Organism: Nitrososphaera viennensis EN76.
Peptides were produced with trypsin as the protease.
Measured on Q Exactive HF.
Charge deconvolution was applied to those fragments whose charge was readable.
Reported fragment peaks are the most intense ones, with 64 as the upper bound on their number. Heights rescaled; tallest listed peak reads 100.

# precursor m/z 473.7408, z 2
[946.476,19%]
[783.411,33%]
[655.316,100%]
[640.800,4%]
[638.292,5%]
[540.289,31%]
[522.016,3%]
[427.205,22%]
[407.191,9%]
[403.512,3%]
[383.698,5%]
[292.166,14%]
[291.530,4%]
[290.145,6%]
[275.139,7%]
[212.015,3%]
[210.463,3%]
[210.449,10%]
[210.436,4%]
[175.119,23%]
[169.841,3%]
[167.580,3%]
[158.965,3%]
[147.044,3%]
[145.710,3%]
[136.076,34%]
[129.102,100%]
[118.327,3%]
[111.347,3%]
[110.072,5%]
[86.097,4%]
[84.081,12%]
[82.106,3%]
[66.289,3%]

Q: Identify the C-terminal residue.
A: Arginine, R.

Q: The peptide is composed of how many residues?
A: Residues: 7.

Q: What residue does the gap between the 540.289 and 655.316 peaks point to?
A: The spacing of 115.027 matches aspartate (D), whose residue mass is 115.027.

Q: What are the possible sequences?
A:
* YKDIHDR 99%

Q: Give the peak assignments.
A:
  655.32 y5
  136.08 imm Y
  783.41 y6
  540.29 y4
  175.12 y1
  427.21 y3
  946.48 parent
  292.17 b2
  84.08 imm K-NH3
  407.19 b3
  275.14 b2-NH3
  290.15 y2
  383.70 y6-NH3++
  110.07 imm H
  638.29 y5-NH3
  86.10 imm L/I

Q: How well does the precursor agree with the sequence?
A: Against the calculated m/z of 473.7407, the error is +0.2 ppm.

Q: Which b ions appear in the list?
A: b2 and b3.

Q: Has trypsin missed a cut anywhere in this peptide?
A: The peptide has 1, after K2.